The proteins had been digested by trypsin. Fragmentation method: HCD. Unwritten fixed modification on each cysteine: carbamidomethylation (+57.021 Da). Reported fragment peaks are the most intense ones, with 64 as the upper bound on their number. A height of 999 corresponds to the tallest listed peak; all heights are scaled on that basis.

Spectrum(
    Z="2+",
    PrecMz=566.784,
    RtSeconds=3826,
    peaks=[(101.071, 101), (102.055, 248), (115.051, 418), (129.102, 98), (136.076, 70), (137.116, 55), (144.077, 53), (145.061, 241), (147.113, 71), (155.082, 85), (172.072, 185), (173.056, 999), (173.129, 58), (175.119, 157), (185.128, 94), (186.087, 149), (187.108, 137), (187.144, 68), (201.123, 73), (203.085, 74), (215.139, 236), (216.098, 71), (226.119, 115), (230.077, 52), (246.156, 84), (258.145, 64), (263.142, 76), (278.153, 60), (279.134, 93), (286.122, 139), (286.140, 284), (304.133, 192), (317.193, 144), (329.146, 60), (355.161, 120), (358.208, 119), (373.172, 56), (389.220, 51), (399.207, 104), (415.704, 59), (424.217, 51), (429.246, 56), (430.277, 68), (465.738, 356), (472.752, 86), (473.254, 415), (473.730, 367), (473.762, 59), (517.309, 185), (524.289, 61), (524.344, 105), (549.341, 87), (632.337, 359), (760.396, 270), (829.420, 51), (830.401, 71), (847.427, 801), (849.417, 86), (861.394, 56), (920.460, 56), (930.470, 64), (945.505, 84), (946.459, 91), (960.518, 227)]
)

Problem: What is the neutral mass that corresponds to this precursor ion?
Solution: With 1.00728 as the proton mass, (m/z − 1.00728) × 2 = 1131.553 Da.

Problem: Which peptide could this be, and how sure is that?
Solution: (+43.01)-EISQDSLAAR (99%)

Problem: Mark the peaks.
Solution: imm Q (101.07), imm E (102.06), a_1+ (145.06), b_1+ (173.06), internal IS-CO (173.13), y_1+ (175.12), internal LA (185.13), internal IS (201.12), internal SQ (216.10), y_2+ (246.16), a_2+ (258.15), b_2+ (286.14), y_3+ (317.19), b_3-H2O+ (355.16), b_3+ (373.17), y_8-NH3++ (415.70), y_8++ (424.22), y_4+ (430.28), y_5+ (517.31), y_6+ (632.34), y_7+ (760.40), y_8-H2O+ (829.42), y_8-NH3+ (830.40), y_8+ (847.43), y_9+ (960.52)

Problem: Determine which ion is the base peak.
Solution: The ion b_1+ accounts for m/z 173.056: the first residue (E), charge 1+.

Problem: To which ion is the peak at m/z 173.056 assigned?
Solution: That peak, m/z 173.056, is b_1+: the first residue (E), charge 1+.

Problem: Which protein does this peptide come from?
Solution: Tight junction protein 1 (TJP1, Q07157), residues 210 to 219.